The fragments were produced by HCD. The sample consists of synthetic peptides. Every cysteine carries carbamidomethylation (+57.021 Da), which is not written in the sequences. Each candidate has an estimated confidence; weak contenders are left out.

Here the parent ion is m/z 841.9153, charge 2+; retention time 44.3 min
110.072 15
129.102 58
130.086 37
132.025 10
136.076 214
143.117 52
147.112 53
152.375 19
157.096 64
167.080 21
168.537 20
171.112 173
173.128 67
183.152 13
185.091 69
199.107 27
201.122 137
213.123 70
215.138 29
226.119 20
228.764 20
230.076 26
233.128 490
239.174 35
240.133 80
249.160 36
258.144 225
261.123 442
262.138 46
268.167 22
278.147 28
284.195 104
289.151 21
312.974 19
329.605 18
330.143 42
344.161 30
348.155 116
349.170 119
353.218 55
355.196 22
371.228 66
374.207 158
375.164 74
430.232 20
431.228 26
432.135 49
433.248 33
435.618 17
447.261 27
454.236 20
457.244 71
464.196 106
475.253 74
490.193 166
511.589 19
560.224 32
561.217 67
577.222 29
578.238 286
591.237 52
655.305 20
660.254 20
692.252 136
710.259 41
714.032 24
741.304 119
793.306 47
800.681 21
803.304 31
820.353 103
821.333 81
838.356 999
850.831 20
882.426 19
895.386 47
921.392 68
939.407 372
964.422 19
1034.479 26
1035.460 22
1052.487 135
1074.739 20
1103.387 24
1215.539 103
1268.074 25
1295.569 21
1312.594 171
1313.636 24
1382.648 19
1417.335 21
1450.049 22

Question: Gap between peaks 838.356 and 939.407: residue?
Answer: It works out to 101.051, which fits threonine (T) (residue mass 101.048).

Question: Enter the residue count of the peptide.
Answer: Length: 15 residues.

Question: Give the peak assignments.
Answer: 147.112 y1 +K, 262.138 y2 +D, 349.170 y3 +S, 464.196 y4 +D, 578.238 y5 +N, 741.304 y6 +Y, 838.356 y7 +P, 939.407 y8 +T, 1052.487 y9 +L, 1215.539 y10 +Y, 1312.594 y11 +P, 171.112 b2 +LG, 284.195 b3 +L, 371.228 b4 +S, 129.102 y1-H2O, 130.086 y1-NH3, 560.224 y5-H2O, 561.217 y5-NH3, 820.353 y7-H2O, 821.333 y7-NH3, 921.392 y8-H2O, 1034.479 y9-H2O, 1035.460 y9-NH3, 1295.569 y11-NH3, 353.218 b4-H2O, 143.117 a2, 157.096 internal SP-CO, 167.080 internal SP-H2O, 173.128 internal LS-CO, 185.091 internal SP, 199.107 internal TP, 201.122 internal LS, 215.138 internal LT, 230.076 internal ND, 233.128 internal PY-CO, 240.133 internal GLS-H2O, 258.144 internal GLS, 261.123 internal PY, 330.143 internal SPY-H2O, 348.155 internal SPY, 355.196 internal GLSP, 374.207 internal PYL, 375.164 internal PYN, 432.135 internal NDSD, 475.253 internal PYLT, 490.193 internal PYND, 577.222 internal PYNDS, 692.252 internal PYNDSD, 136.076 immonium Y

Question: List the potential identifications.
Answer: LGLSPYLTPYNDSDK
Estimated confidence: 99%
Close rivals: none

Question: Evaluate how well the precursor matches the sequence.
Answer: Theory gives m/z 841.9172; the error is then -2.3 ppm.

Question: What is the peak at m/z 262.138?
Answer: You are looking at y2 at m/z 262.138, which corresponds to the last 2 residues (DK), charge 1+.

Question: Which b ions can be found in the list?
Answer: b2, b3 and b4.

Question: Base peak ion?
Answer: Assignment for m/z 838.356: y7, i.e. the last 7 residues (PYNDSDK), charge 1+.